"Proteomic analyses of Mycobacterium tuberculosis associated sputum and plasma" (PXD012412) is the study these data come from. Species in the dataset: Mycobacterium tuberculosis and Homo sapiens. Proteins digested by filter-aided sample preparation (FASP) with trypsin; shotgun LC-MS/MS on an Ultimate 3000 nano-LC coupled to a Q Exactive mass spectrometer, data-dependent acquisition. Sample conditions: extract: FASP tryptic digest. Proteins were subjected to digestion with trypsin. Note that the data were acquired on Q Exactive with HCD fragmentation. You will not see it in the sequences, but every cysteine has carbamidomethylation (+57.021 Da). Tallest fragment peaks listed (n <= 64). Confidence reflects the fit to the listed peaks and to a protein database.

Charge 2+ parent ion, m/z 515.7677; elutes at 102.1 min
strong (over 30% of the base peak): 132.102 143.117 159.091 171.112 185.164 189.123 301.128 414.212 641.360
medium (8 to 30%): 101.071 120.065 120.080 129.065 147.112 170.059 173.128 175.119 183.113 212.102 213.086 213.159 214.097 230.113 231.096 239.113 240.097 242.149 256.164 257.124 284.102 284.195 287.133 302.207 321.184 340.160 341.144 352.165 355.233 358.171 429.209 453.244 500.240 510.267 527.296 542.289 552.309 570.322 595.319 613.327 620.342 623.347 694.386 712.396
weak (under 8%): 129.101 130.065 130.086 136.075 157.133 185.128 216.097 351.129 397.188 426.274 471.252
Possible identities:
1. WNLLQQQT - good
Molecular formula: C46H71N13O14
Monoisotopic mass: 1029.5243 Da
Precursor mass error: -3.4 ppm
Intensity explained: 28%
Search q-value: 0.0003
Protein: Keratin, type II cytoskeletal 4 (KRT4, P19013)
Organism: Homo sapiens
Precursor neutral mass: 1029.521 Da
Peptide ends: one end was not made by the enzyme
Order taken from the database: W1-N2
Peak annotations: 101.071 (imm Q), 120.065 (y1), 159.091 (imm W), 230.113 (y2-18), 231.096 (y2-17), 284.102 (b2-17), 301.128 (b2), 355.233 (int LLQ), 358.171 (y3-18), 397.188 (b3-17), 414.212 (b3), 510.267 (b4-17), 527.296 (b4), 712.396 (y6-18)